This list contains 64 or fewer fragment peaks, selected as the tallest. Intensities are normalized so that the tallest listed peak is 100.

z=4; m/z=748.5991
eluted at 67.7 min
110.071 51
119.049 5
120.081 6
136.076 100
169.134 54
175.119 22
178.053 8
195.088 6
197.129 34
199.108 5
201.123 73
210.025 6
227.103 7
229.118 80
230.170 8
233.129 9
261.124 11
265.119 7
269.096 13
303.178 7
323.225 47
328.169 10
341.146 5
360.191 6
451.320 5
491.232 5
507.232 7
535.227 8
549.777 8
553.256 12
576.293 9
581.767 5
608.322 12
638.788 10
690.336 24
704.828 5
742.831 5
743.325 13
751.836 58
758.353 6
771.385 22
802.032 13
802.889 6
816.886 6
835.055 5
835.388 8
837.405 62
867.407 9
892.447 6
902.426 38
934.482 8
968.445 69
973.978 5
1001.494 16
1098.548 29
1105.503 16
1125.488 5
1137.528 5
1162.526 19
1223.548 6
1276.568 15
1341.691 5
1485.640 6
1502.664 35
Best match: (+304.21)-VEYPVMYSTDPENGHMFNC(+57.02)IQR (0.90)
Elemental formula: C124[13C]7H196N32[15N]2O40S3; Monoisotopic mass: 2990.3686 Da; Explained intensity: 59%; Bond coverage: 10 of 21; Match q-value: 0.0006; Protein: Glutathione S-transferase 3, mitochondrial (Mgst3, Q9CPU4); Protein positions: 38-59
Annotated peaks:
110.07: Imm-H
120.08: Imm-F
136.08: Imm-Y
169.13: int(PV-CO)
175.12: y1
195.09: int(GH)
197.13: int(PV)
199.11: int(PE-CO)
227.10: int(PE)
233.13: int(YP-CO)
261.12: int(YP)
303.18: y2
328.17: int(PVM)
341.15: int(PEN)
360.19: int(YPV)
491.23: int(YPVM)
535.23: int(PENGH)
553.26: y8^2
576.29: y4
581.77: y9^2
638.79: y10^2
690.34: y5
742.83: y12-H2O^2
743.33: y12-NH3^2
751.84: y12^2
837.41: y6
968.45: y7
1105.50: y8
1162.53: y9
1276.57: y10
1485.64: y12-NH3
1502.66: y12

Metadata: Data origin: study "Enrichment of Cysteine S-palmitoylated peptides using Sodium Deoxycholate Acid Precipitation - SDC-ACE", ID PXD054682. The study covers Acyrthosiphon pisum and Mus musculus. The sample: material: tissue membrane protein fraction (pooled TMT mix of six tissues); tmt channels: kidney, heart, brain, liver, brown adipose tissue, white adipose tissue (2 replicates each), tissue mixture; extract: SDC-ACE enriched de-palmitoylated peptides; method: TMTpro labelling, high pH RP fractionation, Orbitrap Exploris 480, HCD; fraction: high pH fraction 04. The proteins were cleaved with trypsin. The technique used to fragment the peptides was HCD.